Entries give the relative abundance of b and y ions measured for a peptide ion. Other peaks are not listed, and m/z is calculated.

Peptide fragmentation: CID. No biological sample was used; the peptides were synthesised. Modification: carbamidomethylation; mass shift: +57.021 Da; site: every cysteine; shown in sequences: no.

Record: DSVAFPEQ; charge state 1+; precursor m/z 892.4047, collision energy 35
373.172(1000) y3; 520.240(377) y4; 746.336(120) b7;
591.277(88) y5; 690.346(30) y6; 617.293(26) b6;
777.378(16) y7; 302.135(7) b3; 276.119(4) y2

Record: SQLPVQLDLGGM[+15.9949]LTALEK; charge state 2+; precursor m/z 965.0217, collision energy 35
800.934(1000) y15^2; 857.476(500) y16^2; 878.465(370) y8;
935.487(355) y9; 1163.598(276) y11; 1600.861(218) y15;
766.446(166) b7; 1276.682(155) y12; 1048.571(141) y10;
1404.740(117) y13; 881.473(86) b8; 994.557(74) b9;
460.277(68) y4; 921.506(65) y17^2; 1051.578(65) b10;
653.362(61) b6; 561.324(57) y5; 329.182(52) b3;
1653.888(40) b16; 674.408(38) y6; 525.303(37) b5;
1255.635(35) b12; 1469.767(30) b14; 1368.719(29) b13;
389.239(29) y3; 702.874(28) y13^2; 821.444(27) y7;
1540.804(27) b15; 1108.600(24) b11; 1782.931(19) b17;
752.408(17) y14^2; 1503.809(11) y14; 468.247(8) y9^2;
1713.946(5) y16; 276.155(4) y2; 426.235(4) b4

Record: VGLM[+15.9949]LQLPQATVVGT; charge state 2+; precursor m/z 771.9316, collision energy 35
1267.708(1000) b12; 658.359(998) b6; 885.504(714) y9;
1168.639(285) b11; 1067.592(264) b10; 530.301(199) b5;
996.555(185) b9; 675.367(184) y7; 1366.776(171) b13;
417.217(123) b4; 276.155(116) y3; 868.496(103) b8;
476.271(99) y5; 1126.647(89) y11; 1013.563(88) y10;
375.224(79) y4; 547.309(61) y6; 771.443(47) b7;
1273.682(18) y12; 270.181(12) b3; 772.420(11) y8;
1423.798(4) b14

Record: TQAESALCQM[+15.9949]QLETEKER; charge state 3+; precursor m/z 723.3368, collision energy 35
934.430(1000) y15^2; 869.909(873) y14^2; 790.874(404) y12^2;
791.389(404) y6; 826.393(318) y13^2; 230.114(228) b2;
734.332(186) y11^2; 301.151(96) b3; 654.317(70) y10^2;
430.193(66) b4; 662.347(46) y5; 701.346(45) b7;
588.262(40) b6; 517.225(39) b5; 590.287(30) y9^2;
432.257(30) y3; 861.377(28) b8; 561.299(13) y4;
396.198(13) y6^2; 304.162(12) y2; 997.446(9) b17^2;
904.473(9) y7; 989.436(8) b9; 1033.978(8) y17^2;
1032.532(8) y8; 331.677(7) y5^2; 1264.530(6) b11;
932.924(5) b16^2; 1179.567(3) y9; 1377.614(2) b12;
1136.471(2) b10; 1307.626(2) y10; 281.153(2) y4^2;
1506.656(1) b13; 1467.657(1) y11; 1738.810(1) y14

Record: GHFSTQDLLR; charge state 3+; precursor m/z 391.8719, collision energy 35
516.314(1000) y4; 329.651(889) b6^2; 288.203(300) y2;
443.706(239) b8^2; 401.287(213) y3; 322.690(139) y5^2;
530.236(125) b5; 258.661(79) y4^2; 175.119(55) y1;
265.622(54) b5^2; 373.214(44) y6^2; 658.294(44) b6;
500.248(42) b9^2; 201.147(39) y3^2; 644.373(38) y5;
773.321(36) b7; 342.156(26) b3; 195.088(8) b2;
490.264(8) y8^2; 558.793(5) y9^2; 416.730(4) y7^2;
171.582(3) b3^2; 215.098(3) b4^2; 886.405(3) b8;
144.605(1) y2^2; 387.164(1) b7^2

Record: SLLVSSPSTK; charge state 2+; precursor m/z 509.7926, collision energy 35
500.308(1000) b5; 606.309(696) y6; 818.462(515) y8;
705.378(479) y7; 413.276(368) b4; 314.207(332) b3;
201.123(232) b2; 409.735(215) y8^2; 519.277(187) y5;
432.245(84) y4; 587.340(52) b6; 466.277(35) y9^2;
872.472(33) b9; 248.160(13) y2; 147.113(12) y1;
260.142(12) y5^2; 771.425(10) b8; 335.193(8) y3;
353.193(6) y7^2; 684.393(6) b7; 931.546(1) y9

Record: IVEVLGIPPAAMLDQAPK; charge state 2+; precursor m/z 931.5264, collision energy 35
1138.593(1000) y11; 724.460(323) b7; 611.376(147) b6;
1308.698(83) y13; 554.355(29) b5; 671.372(28) y6;
1251.677(27) y12; 441.271(19) b4; 760.929(17) y15^2;
1421.782(16) y14; 626.342(13) y12^2; 873.450(12) y8;
802.413(12) y7; 569.800(12) y11^2; 1618.887(10) b16;
342.202(10) b3; 825.450(10) y16^2; 1041.540(8) y10;
1304.765(7) b13; 1060.640(7) b11; 944.487(6) y9;
558.288(4) y5; 1547.850(4) b15; 1419.792(3) b14;
1191.681(3) b12; 711.395(3) y14^2; 989.603(3) b10;
443.261(3) y4; 918.566(2) b9; 1715.940(2) b17;
521.273(2) y10^2; 1520.850(1) y15; 315.203(1) y3

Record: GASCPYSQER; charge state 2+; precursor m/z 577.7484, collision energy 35
779.368(1000) y6; 513.719(453) y8^2; 470.203(341) y7^2;
376.129(165) b4; 519.252(102) y4; 432.220(100) y3;
390.188(95) y6^2; 549.238(68) y9^2; 175.119(66) y1;
980.378(59) b9; 682.315(55) y5; 939.399(52) y7;
304.162(37) y2; 473.181(30) b5; 216.098(22) b3;
636.245(22) b6; 723.277(21) b7; 1026.431(17) y8;
1097.468(7) y9; 851.335(3) b8